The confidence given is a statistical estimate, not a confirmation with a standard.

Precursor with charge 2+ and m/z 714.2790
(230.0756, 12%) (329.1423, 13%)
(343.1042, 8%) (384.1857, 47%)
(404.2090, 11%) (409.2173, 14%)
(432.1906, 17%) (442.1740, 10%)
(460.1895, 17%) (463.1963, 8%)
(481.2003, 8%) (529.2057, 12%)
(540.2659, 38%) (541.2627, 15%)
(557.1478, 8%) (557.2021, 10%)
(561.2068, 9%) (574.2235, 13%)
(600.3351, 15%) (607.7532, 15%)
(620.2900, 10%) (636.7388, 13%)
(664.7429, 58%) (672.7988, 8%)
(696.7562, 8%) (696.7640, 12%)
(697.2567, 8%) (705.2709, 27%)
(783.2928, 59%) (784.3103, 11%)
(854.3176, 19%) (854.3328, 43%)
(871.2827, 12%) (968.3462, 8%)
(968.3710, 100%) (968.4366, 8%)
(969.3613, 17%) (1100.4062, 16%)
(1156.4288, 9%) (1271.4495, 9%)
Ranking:
1. VGDGMNAY(+79.97)MAYR (confident)
Elemental formula: C57H87N16O21PS2; Calculated monoisotopic mass: 1426.5411 Da; Explained intensity: 61%; Bond coverage: 9 of 11; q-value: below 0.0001; Species: Homo sapiens; Residues the ladder does not order: A10-R12
Ions assigned: 230.0756 internal-GDG, 329.1423 b4, 409.2173 y3, 432.1906 a5, 442.1740 b5-H2O, 460.1895 b5, 540.2659 y4, 557.2021 b6-NH3, 574.2235 b6, 664.7429 y11++, 705.2709 parent-H2O++, 783.2928 y5, 854.3328 y6, 871.2827 b8-NH3, 968.3710 y7, 1156.4288 y9, 1271.4495 y10

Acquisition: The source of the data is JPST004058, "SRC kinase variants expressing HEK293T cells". Origin (species): Homo sapiens. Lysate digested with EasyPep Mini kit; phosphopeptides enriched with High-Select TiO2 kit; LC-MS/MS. Experimental condition: strain: HEK293T; material: cell lysate; extract: TiO2 phosphopeptide enrichment. Protease used: trypsin.